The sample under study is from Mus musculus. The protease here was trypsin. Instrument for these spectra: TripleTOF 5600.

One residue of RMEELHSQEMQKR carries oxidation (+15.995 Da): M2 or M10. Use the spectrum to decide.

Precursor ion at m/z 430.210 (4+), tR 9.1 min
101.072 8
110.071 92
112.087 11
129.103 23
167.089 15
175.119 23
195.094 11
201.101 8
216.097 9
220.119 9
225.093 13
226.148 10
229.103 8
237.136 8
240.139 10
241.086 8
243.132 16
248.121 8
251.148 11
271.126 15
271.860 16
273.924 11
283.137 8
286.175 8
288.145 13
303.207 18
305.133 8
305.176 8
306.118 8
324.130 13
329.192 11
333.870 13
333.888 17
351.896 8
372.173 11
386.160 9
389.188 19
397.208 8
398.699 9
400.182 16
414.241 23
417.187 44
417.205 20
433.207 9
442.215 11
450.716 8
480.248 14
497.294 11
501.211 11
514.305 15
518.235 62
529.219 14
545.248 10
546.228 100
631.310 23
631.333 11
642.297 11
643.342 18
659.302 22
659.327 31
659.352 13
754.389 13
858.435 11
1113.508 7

Result: site M10, RMEELHSQEM(ox)QKR. On the basis of b3 at 417.187, b4 at 546.228 and b5 at 659.327, the site that fits is M10, not M2.

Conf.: 0.99
What each peak is: {"imm. Q": 101.072, "imm. H": 110.071, "imm. R-NH3": 112.087, "y1": 175.119, "b2-NH3": 271.126, "b2": 288.145, "b6^2": 398.699, "y3-NH3": 414.241, "b3": 417.187, "b7-H2O^2": 433.207, "b7^2": 442.215, "b4": 546.228, "b5-NH3": 642.297, "b5": 659.327}